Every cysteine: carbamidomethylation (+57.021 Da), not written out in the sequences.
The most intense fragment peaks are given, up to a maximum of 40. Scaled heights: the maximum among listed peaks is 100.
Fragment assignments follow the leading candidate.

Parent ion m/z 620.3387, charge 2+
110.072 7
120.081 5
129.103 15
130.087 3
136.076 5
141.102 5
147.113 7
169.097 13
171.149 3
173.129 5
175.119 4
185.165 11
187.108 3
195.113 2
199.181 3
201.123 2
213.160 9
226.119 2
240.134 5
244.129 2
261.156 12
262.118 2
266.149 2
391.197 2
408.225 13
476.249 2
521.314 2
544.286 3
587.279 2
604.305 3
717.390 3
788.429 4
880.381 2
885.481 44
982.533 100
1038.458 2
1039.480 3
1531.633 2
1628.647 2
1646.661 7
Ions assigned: [(147.113, "y1 +K"), (261.156, "y3 +GG"), (476.249, "y5 +QS"), (604.305, "y6 +Q"), (717.390, "y7 +I"), (788.429, "y8 +A"), (885.481, "y9 +P"), (982.533, "y10 +P"), (187.108, "b2 +VS"), (129.103, "y1-H2O"), (130.087, "y1-NH3"), (244.129, "y3-NH3"), (587.279, "y6-NH3"), (169.097, "b2-H2O"), (240.134, "b3-H2O"), (195.113, "internal PP"), (266.149, "internal APP")]
Match: VSAPPAIQQSGGK (prob. 0.99)
Calculated mass: 1238.6619 Da
Mass error: +0.8 ppm
Matched intensity: 69%
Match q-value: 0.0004
Protein match: C2 domain-containing protein (Tb11.01.2730, Q383I3)
Measured neutral mass: 1238.663 Da

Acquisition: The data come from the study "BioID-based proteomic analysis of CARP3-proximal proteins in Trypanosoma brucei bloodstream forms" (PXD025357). Sample organism: Trypanosoma brucei. Digestion protease: trypsin. Analysis was carried out on Q Exactive. Note that fragments of known charge are reported as if singly charged.